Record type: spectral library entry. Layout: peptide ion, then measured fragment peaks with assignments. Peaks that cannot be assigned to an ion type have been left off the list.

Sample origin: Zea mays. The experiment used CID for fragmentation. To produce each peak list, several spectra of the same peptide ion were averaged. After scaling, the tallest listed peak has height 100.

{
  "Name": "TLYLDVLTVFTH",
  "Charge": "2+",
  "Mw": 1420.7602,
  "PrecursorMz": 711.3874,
  "masses": [187.138, 215.136, 257.121, 378.195, 386.178, 392.173, 404.186, 461.276, 491.236, 491.280, 503.253, 586.286, 604.300, 606.304, 687.356, 699.370, 702.378, 705.373, 717.381, 816.448, 901.495, 919.505, 931.474, 1044.561, 1189.613, 1207.622],
  "heights": [23, 19, 6, 48, 8, 39, 31, 4, 4, 7, 14, 9, 70, 23, 13, 4, 4, 30, 81, 49, 3, 5, 100, 70, 7, 48],
  "ann": ["a2", "b2", "y2", "b3", "y3-H2O", "internal YLD", "y3", "internal LTVF", "internal YLDV", "b4", "y4", "y5-H2O", "y5", "b5", "b6-H2O", "y6-H2O", "precursor-H2O^2+", "b6", "y6", "y7", "b8-H2O", "b8", "y8", "y9", "y10-H2O", "y10"]
}
Confidence in the match: very strong, 99%

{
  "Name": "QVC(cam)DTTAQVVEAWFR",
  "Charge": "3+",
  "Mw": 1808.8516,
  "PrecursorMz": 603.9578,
  "masses": [402.195, 508.259, 579.294, 586.219, 687.266, 688.259, 708.336, 790.373, 807.402, 886.360, 889.450, 904.377, 906.469, 1017.499],
  "heights": [7, 16, 46, 15, 34, 20, 79, 8, 100, 8, 7, 18, 65, 8],
  "ann": ["internal TTAQ", "y3", "y4", "b5-H2O", "b6-H2O", "b6-H2O iso1", "y5", "y6-NH3", "y6", "b8-H2O", "y7-NH3", "b8", "y7", "y8-NH3"]
}
Confidence in the match: very strong, 99%

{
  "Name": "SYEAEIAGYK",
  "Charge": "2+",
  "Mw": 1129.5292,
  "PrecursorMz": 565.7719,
  "masses": [223.102, 251.096, 367.186, 438.221, 551.307, 557.241, 580.213, 680.353, 751.386, 862.436, 880.428],
  "heights": [21, 8, 5, 10, 8, 8, 10, 27, 58, 12, 100],
  "ann": ["a2", "b2", "y3", "y4", "y5", "precursor-NH3^2+", "b5", "y6", "y7", "y8-H2O", "y8"]
}
Confidence in the match: very strong, 99%